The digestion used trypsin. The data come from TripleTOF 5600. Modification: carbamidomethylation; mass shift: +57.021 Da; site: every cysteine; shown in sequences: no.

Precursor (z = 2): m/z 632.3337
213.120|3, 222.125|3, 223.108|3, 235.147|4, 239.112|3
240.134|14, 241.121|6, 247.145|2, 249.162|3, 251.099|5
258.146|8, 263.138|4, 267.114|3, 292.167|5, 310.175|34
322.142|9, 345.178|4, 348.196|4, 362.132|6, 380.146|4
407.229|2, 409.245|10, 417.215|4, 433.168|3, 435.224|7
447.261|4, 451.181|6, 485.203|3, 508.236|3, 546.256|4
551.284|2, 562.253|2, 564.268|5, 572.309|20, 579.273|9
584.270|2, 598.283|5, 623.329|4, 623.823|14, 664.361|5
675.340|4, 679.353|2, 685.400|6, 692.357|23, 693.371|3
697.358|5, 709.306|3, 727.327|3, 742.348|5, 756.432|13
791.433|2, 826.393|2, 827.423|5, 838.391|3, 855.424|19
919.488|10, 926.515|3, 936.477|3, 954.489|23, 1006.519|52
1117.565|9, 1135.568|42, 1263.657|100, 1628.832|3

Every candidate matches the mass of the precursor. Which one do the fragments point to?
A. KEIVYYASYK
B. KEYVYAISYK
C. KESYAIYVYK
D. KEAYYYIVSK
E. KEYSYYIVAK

The answer is C, KESYAIYVYK. Matches (b and y ions) = 6 for A, 6 for B, 16 for C, 4 for D and 6 for E.

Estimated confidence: 0.99
Interpreted peaks: b2-H2O at 240.134; b2-NH3 at 241.121; b2 at 258.146; int YV at 263.138; y2-H2O at 292.167; y2 at 310.175; int SYA at 322.142; b3 at 345.178; int ESY-H2O at 362.132; int ESY at 380.146; y3 at 409.245; int SYAI at 435.224; int AIYV at 447.261; int ESYA at 451.181; b4 at 508.236; a5 at 551.284; b5-NH3 at 562.253; y4 at 572.309; b5 at 579.273; p-H2O²⁺ at 623.329; p-NH3²⁺ at 623.823; a6 at 664.361; b6-NH3 at 675.340; y5 at 685.400; b6 at 692.357; y6 at 756.432; b7-NH3 at 838.391; b7 at 855.424; y7 at 919.488; b8-H2O at 936.477; b8 at 954.489; y8 at 1006.519; b9 at 1117.565; y9 at 1135.568; p at 1263.657